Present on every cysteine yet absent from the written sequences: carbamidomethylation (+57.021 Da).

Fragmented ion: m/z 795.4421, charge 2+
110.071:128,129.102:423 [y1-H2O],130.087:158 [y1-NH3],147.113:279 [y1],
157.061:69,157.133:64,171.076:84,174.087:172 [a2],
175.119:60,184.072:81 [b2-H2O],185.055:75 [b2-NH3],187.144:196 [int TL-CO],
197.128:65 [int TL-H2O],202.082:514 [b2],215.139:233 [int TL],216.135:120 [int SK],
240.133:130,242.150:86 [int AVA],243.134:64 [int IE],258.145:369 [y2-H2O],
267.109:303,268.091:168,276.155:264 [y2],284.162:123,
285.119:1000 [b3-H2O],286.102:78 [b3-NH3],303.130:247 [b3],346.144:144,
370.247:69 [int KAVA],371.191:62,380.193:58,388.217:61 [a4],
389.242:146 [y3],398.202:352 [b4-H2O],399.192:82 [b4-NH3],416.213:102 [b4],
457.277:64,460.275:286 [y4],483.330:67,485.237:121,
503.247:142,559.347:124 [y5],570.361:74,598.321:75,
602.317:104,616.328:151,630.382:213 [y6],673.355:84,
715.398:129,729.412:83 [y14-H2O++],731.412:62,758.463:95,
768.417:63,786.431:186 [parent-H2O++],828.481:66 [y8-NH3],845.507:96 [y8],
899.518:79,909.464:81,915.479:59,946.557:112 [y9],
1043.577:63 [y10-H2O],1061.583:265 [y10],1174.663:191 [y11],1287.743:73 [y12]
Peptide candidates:
1. NSTLLDTSKAVAIEK: firm
Theoretical neutral mass: 1588.8672 Da | Bond coverage: 12 of 14 | Observed mass: 1588.870 Da

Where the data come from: Sample conditions: run type: standard. For these spectra the fragmentation method was HCD. The sample consists of synthetic peptides.